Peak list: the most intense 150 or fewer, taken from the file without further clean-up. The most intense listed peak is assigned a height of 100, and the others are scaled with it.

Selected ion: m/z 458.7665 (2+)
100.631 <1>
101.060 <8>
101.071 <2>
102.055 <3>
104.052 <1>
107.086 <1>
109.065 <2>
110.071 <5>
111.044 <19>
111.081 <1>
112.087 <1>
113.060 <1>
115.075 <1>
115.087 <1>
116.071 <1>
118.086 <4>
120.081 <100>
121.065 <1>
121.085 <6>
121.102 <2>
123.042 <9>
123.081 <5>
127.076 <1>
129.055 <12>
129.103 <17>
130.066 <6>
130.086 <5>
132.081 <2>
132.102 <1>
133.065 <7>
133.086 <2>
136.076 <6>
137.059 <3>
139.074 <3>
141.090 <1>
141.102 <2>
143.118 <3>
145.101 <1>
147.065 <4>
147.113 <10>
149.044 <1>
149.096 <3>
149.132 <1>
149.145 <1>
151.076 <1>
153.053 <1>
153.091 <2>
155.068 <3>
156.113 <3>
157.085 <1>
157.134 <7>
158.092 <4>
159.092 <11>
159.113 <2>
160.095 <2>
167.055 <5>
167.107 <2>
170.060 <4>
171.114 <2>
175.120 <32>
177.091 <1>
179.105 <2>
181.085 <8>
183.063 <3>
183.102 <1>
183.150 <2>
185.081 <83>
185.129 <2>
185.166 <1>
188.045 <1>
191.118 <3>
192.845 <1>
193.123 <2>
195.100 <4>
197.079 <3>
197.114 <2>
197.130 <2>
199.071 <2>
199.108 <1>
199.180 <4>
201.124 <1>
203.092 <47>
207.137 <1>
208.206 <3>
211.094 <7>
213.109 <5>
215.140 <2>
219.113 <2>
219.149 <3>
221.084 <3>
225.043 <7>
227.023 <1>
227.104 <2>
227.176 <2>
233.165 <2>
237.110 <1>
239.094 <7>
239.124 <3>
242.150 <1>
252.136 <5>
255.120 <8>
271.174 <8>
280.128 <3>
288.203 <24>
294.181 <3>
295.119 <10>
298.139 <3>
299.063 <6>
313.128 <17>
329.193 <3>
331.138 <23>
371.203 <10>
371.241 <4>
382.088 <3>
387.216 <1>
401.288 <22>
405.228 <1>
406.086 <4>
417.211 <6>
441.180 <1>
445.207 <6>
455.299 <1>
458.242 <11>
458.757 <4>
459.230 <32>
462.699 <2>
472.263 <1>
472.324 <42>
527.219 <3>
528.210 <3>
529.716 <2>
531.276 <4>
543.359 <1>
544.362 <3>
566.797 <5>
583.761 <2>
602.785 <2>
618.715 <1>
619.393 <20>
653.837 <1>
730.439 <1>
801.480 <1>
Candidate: [Gln->pyro-Glu]-QSVFAILR [99%]
Chemical formula: C43H69N11O11
Error: +0.7 ppm
Matched intensity: 31%
Protein: Small subunit processome component 20 homolog (UTP20, O75691)
Taxon: Homo sapiens
Stretches of unproven order: Q1-S2
Fragment annotation: 101.07 is imm. Q, 112.09 is imm. R-17, 120.08 is imm. F, 121.09 is imm. F iso1, 158.09 is y1-17, 175.12 is y1, 199.07 is b2, 271.17 is y2-17, 280.13 is b3-18, 288.20 is y2, 298.14 is b3, 401.29 is y3, 417.21 is a4, 445.21 is b4, 455.30 is y4-17, 472.32 is y4, 619.39 is y5

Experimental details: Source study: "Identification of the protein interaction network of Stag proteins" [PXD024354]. Organism: Homo sapiens. The study maps chromatin-bound STAG1 (SA1) interaction partners in HCT116 cells with and without acute auxin-induced RAD21 (cohesin) degradation. SA1 immunoprecipitations from untreated, auxin-treated, control siRNA and SA1 siRNA cells, plus IgG mock pulldowns, were compared by label-free quantification in three biological replicates. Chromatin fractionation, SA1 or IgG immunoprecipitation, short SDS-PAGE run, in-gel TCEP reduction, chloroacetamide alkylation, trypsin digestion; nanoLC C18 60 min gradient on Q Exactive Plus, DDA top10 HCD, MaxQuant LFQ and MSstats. The proteins were cleaved with trypsin. Fragments with a clear isotope pattern were recalculated as singly charged ions.